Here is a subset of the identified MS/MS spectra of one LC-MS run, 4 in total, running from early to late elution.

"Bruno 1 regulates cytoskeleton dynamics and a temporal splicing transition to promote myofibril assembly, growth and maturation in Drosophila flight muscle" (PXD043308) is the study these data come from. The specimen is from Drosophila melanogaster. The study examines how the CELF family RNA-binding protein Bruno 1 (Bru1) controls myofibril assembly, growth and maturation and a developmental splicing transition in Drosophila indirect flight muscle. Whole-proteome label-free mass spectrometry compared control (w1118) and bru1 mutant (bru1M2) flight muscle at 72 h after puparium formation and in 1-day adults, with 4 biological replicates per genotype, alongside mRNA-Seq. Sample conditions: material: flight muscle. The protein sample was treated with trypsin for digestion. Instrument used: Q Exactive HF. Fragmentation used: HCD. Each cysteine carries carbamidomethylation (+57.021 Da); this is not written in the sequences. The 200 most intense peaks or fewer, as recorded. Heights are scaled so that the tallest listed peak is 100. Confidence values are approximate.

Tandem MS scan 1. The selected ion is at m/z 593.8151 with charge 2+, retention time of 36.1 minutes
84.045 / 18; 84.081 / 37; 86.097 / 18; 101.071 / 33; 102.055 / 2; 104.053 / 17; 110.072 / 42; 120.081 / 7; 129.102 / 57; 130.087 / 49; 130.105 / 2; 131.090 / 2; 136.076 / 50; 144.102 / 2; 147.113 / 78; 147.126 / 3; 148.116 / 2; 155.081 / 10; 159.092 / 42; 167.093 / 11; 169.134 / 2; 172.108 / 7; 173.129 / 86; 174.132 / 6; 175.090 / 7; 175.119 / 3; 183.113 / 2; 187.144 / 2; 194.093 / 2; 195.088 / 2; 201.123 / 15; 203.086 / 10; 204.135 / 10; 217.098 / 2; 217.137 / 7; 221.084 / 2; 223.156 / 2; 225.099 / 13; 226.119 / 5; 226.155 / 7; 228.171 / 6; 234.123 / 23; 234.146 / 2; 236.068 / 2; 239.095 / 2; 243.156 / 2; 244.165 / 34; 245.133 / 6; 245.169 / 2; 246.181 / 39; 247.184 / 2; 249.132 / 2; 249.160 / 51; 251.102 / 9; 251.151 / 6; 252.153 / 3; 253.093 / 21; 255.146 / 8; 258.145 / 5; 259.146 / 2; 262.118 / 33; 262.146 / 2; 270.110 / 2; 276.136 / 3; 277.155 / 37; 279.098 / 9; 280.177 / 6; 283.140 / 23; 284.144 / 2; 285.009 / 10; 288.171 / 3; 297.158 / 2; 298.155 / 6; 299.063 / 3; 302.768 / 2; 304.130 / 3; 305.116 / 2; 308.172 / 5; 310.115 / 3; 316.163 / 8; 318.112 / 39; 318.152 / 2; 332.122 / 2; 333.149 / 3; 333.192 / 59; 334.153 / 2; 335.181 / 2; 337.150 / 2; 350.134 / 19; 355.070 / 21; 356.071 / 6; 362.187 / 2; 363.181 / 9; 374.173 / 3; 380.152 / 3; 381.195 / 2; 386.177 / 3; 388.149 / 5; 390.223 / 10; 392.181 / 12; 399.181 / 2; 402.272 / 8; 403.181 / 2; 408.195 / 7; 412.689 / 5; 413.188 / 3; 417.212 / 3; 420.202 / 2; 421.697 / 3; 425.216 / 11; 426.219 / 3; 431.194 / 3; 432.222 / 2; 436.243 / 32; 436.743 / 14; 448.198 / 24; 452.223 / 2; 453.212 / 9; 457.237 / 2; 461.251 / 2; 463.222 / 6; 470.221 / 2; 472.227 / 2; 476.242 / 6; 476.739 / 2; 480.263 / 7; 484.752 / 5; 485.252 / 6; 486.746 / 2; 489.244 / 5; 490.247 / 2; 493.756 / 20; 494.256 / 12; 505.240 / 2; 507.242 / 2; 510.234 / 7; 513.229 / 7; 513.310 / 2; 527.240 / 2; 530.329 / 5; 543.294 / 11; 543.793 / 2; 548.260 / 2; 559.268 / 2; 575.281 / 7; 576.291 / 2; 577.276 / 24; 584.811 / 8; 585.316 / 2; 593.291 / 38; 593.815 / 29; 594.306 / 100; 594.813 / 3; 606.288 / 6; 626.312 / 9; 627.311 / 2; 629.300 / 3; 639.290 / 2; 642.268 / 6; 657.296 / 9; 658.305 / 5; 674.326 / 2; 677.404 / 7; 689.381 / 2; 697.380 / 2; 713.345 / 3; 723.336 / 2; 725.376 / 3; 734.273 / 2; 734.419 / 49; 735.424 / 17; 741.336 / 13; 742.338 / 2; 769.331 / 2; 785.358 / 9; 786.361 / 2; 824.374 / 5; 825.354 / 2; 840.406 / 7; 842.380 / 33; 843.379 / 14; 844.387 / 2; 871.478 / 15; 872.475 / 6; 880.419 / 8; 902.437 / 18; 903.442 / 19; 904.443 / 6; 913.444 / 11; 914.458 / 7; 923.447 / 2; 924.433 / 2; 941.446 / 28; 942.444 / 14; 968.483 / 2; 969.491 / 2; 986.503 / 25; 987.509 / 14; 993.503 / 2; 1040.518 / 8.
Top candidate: TVDHGFQGVVK (99%)
Peak labels: 84.045 [imm(Q-NH3)], 84.081 [imm(K-NH3)], 101.071 [imm(Q)], 110.072 [imm(H)], 120.081 [imm(F)], 129.102 [y1-H2O], 130.087 [y1-NH3], 130.105 [y1-H2O 13C], 131.090 [y1-NH3 13C], 147.113 [y1], 148.116 [y1 13C], 173.129 [a2], 174.132 [a2 13C], 183.113 [b2-H2O], 201.123 [b2], 228.171 [y2-H2O], 246.181 [y2], 247.184 [y2 13C], 310.115 [internal-DHG], 402.272 [y4], 412.689 [b8-H2O++], 413.188 [b8-H2O++ 13C], 421.697 [b8++], 425.216 [a4], 426.219 [a4 13C], 432.222 [internal-FQGV], 436.243 [y8++], 436.743 [y8++ 13C], 453.212 [b4], 484.752 [y9-H2O++], 485.252 [y9-H2O++ 13C], 493.756 [y9++], 494.256 [y9++ 13C], 510.234 [b5], 530.329 [y5], 543.294 [y10++], 543.793 [y10++ 13C], 584.811 [precursor-H2O++], 585.316 [precursor-H2O++ 13C], 593.815 [precursor++], 629.300 [a6], 639.290 [b6-H2O], 657.296 [b6], 658.305 [b6 13C], 677.404 [y6], 734.419 [y7], 735.424 [y7 13C], 785.358 [b7], 786.361 [b7 13C], 824.374 [b8-H2O], 825.354 [b8-NH3], 842.380 [b8], 843.379 [b8 13C], 844.387 [b8 13C2], 871.478 [y8], 872.475 [y8 13C], 941.446 [b9], 942.444 [b9 13C], 986.503 [y9], 987.509 [y9 13C], 1040.518 [b10]

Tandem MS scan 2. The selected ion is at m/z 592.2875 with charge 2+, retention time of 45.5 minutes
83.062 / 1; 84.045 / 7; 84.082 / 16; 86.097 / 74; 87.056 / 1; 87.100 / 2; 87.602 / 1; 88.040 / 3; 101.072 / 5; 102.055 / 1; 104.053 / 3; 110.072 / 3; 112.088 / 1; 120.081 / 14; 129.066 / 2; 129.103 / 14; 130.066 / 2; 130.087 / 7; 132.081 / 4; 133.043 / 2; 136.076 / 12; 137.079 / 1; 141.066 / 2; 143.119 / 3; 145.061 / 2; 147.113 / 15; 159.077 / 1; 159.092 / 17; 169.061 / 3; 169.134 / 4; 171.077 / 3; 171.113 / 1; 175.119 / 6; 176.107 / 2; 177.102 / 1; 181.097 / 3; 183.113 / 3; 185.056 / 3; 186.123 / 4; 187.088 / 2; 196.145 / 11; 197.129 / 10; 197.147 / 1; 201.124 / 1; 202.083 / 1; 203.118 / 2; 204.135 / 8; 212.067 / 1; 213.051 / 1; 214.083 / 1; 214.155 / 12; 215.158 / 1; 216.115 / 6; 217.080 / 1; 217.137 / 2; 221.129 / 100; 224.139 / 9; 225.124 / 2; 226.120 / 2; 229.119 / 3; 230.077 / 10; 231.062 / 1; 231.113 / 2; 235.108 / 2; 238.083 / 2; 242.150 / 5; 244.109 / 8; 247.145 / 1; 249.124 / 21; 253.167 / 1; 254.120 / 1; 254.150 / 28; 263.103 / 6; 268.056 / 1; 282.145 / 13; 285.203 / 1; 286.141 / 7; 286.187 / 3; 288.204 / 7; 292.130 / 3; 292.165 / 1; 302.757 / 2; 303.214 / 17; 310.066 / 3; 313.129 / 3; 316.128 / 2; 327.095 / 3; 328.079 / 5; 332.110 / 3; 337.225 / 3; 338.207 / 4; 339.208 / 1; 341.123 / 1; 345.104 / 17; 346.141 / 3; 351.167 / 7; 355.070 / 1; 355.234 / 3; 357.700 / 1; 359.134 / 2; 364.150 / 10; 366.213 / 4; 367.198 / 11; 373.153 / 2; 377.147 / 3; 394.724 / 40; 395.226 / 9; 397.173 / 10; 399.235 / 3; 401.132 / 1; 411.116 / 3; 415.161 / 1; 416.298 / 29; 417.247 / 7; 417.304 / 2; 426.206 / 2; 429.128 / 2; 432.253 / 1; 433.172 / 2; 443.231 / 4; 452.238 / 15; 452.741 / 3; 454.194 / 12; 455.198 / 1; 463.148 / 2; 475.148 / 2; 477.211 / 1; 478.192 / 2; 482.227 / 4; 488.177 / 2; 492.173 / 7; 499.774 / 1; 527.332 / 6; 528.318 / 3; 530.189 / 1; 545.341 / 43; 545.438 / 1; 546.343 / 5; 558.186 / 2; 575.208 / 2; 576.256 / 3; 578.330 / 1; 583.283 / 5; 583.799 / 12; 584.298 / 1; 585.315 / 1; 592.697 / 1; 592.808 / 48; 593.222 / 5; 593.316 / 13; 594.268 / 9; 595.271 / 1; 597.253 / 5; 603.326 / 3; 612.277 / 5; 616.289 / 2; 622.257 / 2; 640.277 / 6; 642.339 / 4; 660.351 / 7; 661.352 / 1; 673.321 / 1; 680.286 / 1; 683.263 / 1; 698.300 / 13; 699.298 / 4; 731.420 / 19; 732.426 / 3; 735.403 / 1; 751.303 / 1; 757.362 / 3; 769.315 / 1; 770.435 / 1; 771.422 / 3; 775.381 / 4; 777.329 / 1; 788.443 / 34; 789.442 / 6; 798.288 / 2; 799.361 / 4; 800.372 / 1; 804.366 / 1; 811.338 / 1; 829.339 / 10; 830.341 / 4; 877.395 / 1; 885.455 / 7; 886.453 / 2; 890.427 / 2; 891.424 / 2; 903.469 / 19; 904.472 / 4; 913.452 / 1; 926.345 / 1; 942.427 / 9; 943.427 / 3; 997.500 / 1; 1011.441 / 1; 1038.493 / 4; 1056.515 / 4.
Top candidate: QLLMTDDYGK (99%)
Peak labels: 84.045 [imm(Q-NH3)], 84.082 [imm(K-NH3)], 86.097 [imm(L/I)], 87.100 [imm(L/I) 13C], 88.040 [imm(D)], 101.072 [a1], 104.053 [imm(M)], 129.103 [y1-H2O], 130.087 [y1-NH3], 136.076 [imm(Y)], 137.079 [imm(Y) 13C], 147.113 [y1], 186.123 [y2-H2O], 204.135 [y2], 214.155 [a2], 215.158 [a2 13C], 224.139 [b2-H2O], 225.124 [b2-NH3], 242.150 [b2], 332.110 [internal-TDD], 337.225 [b3-H2O], 338.207 [b3-NH3], 339.208 [b3-NH3 13C], 355.234 [b3], 367.198 [y3], 463.148 [internal-MTDD], 482.227 [y4], 583.283 [precursor-H2O++], 597.253 [y5], 680.286 [y6-H2O], 698.300 [y6], 699.298 [y6 13C], 799.361 [b7-H2O], 811.338 [y7-H2O], 829.339 [y7], 830.341 [y7 13C], 942.427 [y8], 943.427 [y8 13C]

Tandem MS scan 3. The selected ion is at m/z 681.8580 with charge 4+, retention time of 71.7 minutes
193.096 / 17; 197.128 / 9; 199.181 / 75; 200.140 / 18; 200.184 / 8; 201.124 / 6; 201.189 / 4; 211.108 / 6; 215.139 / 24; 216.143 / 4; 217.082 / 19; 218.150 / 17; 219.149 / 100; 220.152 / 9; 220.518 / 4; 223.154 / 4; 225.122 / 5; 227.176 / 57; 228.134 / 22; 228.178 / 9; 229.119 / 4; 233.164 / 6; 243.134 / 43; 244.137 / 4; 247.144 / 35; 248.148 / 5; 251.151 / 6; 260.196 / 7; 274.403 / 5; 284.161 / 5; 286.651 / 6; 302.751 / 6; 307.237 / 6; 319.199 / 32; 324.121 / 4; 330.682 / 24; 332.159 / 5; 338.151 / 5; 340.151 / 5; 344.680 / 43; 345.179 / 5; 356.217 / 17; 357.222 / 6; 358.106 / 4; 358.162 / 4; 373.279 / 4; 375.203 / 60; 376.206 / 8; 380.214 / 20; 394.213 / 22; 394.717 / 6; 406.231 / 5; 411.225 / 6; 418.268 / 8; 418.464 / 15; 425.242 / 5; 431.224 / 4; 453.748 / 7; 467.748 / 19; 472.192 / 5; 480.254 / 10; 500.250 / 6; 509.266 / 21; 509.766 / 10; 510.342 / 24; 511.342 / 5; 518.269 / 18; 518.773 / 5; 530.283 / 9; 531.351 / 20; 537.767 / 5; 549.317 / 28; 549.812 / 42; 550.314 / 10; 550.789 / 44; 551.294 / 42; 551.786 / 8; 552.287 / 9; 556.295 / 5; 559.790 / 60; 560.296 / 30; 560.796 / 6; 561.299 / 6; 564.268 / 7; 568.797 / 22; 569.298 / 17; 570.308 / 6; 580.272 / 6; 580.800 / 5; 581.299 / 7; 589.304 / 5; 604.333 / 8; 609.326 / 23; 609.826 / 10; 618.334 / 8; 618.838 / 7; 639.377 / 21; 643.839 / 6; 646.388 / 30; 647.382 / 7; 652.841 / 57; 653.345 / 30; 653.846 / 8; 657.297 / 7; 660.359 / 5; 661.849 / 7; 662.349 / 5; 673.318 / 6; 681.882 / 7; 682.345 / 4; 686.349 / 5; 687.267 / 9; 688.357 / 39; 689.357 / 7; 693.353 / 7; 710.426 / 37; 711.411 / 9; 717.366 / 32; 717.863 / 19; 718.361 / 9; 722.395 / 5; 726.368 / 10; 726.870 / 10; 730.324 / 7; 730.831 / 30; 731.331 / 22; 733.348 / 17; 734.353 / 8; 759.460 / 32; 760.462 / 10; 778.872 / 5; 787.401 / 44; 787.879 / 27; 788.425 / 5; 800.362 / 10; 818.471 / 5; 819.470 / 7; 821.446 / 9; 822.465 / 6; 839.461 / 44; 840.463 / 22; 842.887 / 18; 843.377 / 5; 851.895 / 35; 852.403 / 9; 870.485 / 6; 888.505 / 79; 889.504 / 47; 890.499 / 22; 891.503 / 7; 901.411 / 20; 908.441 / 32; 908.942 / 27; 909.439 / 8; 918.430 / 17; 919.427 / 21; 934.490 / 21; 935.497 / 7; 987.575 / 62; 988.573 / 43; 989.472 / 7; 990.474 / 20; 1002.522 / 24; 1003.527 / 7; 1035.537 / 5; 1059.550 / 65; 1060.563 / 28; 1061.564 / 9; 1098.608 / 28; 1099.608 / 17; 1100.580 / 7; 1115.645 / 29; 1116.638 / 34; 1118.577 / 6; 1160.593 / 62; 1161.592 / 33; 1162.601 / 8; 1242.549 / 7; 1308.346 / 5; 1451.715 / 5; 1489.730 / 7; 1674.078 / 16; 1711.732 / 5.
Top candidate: GATHLAHVFTTVSEITGYEAEHLLK (99%)
Peak labels: 260.196 [y2], 344.680 [b7++], 345.179 [b7++ 13C], 373.279 [y3], 394.213 [b8++], 394.717 [b8++ 13C], 411.225 [y7-H2O++], 467.748 [b9++], 480.254 [b5], 509.266 [b10-H2O++], 509.766 [b10-H2O++ 13C], 510.342 [y4], 511.342 [y4 13C], 518.269 [b10++], 518.773 [b10++ 13C], 530.283 [y9++], 559.790 [b11-H2O++], 560.296 [b11-H2O++ 13C], 560.796 [b11-H2O++ 13C2], 561.299 [b11-H2O++ 13C3], 568.797 [b11++], 569.298 [b11++ 13C], 580.800 [y10++], 581.299 [y10++ 13C], 609.326 [b12-H2O++], 609.826 [b12-H2O++ 13C], 618.334 [b12++], 618.838 [b12++ 13C], 639.377 [y5], 652.841 [b13-H2O++], 653.345 [b13-H2O++ 13C], 653.846 [b13-H2O++ 13C2], 660.359 [a7], 661.849 [b13++], 662.349 [b13++ 13C], 688.357 [b7], 689.357 [b7 13C], 693.353 [y12-NH3++], 710.426 [y6], 717.366 [b14-H2O++], 717.863 [b14-H2O++ 13C], 718.361 [b14-H2O++ 13C2], 726.368 [b14++], 726.870 [b14++ 13C], 821.446 [y7-H2O], 839.461 [y7], 840.463 [y7 13C], 934.490 [b9], 935.497 [b9 13C], 1002.522 [y8], 1003.527 [y8 13C], 1035.537 [b10], 1059.550 [y9], 1118.577 [b11-H2O], 1160.593 [y10], 1161.592 [y10 13C], 1162.601 [y10 13C2], 1451.715 [b14], 1489.730 [y13]

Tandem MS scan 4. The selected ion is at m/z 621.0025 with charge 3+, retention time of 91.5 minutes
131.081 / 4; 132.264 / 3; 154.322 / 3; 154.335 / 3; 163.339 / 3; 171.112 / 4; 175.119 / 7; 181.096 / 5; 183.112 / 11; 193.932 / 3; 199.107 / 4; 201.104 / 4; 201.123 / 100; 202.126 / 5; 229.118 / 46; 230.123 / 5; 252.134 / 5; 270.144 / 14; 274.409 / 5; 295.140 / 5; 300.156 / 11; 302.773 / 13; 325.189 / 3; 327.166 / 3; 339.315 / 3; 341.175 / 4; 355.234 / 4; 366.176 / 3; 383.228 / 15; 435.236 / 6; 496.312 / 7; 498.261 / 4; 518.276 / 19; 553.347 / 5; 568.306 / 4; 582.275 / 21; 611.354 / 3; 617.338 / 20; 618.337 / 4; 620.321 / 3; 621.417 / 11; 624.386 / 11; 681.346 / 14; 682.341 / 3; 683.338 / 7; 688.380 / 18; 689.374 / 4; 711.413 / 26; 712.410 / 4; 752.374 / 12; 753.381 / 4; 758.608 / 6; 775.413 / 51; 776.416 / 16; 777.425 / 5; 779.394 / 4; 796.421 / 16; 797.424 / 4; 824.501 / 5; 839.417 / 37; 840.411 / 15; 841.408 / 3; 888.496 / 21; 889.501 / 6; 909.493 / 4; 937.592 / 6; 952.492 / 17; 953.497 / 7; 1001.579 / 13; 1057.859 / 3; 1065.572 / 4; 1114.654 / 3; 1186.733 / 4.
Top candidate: DLANPTALLLSAVM(ox)M(ox)LR (99%)
Peak labels: 171.112 [internal-AV], 175.119 [y1], 181.096 [internal-PT-H2O], 199.107 [internal-PT], 201.123 [a2], 202.126 [a2 13C], 229.118 [b2], 230.123 [b2 13C], 252.134 [internal-PTA-H2O], 270.144 [internal-PTA], 300.156 [b3], 341.175 [y5++], 383.228 [internal-PTAL], 435.236 [y3], 496.312 [internal-PTALL], 518.276 [y4-CH4SO], 582.275 [y4], 681.346 [y5], 683.338 [b7], 688.380 [y6-CH4SO], 752.374 [y6], 753.381 [y6 13C], 775.413 [y7-CH4SO], 776.416 [y7-CH4SO 13C], 777.425 [y7-CH4SO 13C2], 779.394 [b8-NH3], 796.421 [b8], 797.424 [b8 13C], 839.417 [y7], 888.496 [y8-CH4SO], 889.501 [y8-CH4SO 13C], 909.493 [b9], 952.492 [y8], 953.497 [y8 13C], 1001.579 [y9-CH4SO], 1065.572 [y9]